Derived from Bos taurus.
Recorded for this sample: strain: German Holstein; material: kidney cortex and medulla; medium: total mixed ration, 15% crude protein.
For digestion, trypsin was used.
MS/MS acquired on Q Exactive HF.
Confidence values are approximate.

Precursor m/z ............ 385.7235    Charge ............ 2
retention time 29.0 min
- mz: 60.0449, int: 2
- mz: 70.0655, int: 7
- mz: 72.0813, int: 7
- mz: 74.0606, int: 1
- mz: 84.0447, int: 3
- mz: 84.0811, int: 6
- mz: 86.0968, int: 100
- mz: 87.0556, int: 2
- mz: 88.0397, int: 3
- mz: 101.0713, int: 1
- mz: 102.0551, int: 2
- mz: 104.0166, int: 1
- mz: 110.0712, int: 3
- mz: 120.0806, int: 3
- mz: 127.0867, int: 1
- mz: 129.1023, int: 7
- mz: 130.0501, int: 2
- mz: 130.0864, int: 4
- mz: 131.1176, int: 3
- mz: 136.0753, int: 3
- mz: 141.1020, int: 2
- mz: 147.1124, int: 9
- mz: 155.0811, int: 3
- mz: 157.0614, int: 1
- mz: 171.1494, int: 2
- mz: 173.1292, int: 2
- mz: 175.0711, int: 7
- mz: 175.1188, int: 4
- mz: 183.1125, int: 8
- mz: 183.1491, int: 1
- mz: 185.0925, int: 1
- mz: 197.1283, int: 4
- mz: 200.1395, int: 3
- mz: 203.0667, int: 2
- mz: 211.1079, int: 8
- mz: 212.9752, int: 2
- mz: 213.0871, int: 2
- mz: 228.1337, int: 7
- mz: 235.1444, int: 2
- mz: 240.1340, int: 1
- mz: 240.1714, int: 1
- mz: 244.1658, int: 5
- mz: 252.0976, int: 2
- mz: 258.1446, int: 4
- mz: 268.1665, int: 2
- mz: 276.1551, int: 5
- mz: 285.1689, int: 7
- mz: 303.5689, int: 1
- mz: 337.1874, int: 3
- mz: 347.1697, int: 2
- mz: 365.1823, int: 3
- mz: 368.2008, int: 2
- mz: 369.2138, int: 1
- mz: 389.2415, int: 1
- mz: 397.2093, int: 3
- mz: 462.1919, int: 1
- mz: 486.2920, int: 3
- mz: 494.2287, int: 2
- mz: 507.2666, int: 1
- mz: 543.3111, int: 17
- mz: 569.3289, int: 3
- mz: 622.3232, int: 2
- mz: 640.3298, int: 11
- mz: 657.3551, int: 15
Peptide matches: {"LNGPLEK": 0.99}
Modifications: none; Formula: C34H59N9O11; Calculated mass: 769.4334 Da; Backbone bonds with an ion: 6 of 6; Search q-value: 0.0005; Protein: Malic enzyme (ME2, A0A3Q1MWG7); Residues: 112-118; Species: Bos taurus; Measured neutral mass: 769.432 Da; Stretches of unproven order: none
Fragment annotation:
mz,ion
147.1124,y1
276.1551,y2
389.2415,y3
486.2920,y4
543.3111,y5
657.3551,y6
228.1337,b2
129.1023,y1-18
130.0864,y1-17
258.1446,y2-18
640.3298,y6-17
211.1079,b2-17
365.1823,b4-17
200.1395,a2
127.0867,GP-28 internal
155.0811,GP internal
268.1665,GPL internal
397.2093,GPLE internal
70.0655,immonium P
84.0447,immonium E-18
84.0811,immonium K-17
86.0968,immonium L/I
87.0556,immonium N
102.0551,immonium E